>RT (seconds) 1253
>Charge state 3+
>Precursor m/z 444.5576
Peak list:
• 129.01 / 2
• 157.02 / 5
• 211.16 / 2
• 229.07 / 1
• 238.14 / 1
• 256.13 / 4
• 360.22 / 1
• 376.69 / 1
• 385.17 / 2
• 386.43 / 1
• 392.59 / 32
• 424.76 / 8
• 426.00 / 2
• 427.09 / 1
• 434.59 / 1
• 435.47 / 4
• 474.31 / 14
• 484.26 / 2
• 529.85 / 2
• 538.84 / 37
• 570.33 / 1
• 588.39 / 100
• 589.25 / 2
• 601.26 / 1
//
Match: GVVEVEEDSRGR (99%)
PTMs: none
Formula: C53H90N18O22
Monoisotopic mass: 1330.6477 Da
Bond coverage: 4 of 11
Source protein: DNA gyrase subunit A (gyrA, P9WG47)
Protein positions: 255-266
Neutral mass: 1330.651 Da
Order taken from the database: G1-V2, E6-R12
Ions assigned:
m/z 588.39: y10²⁺
m/z 538.84: y9²⁺
m/z 392.59: y10³⁺
m/z 474.31: y8²⁺
m/z 424.76: y7²⁺
m/z 157.02: b2
m/z 256.13: b3
m/z 129.01: a2
m/z 385.17: b4

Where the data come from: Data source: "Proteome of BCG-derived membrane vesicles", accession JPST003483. Sample: Mycobacterium tuberculosis variant bovis BCG. The proteomes of membrane vesicles (extracellular vesicles) from Mycobacterium bovis BCG were compared between two culture conditions: static culture in Sauton's medium, used for vaccine production, and planktonic culture in Mueller-Hinton II broth. Two samples came from each condition. Sample conditions: strain: BCG; material: membrane vesicles; extract: SDS-PAGE in-gel tryptic digest. Cleaved with trypsin. These spectra were measured on LTQ Orbitrap Velos Pro. The fragment scans are low resolution (about ±0.5 m/z).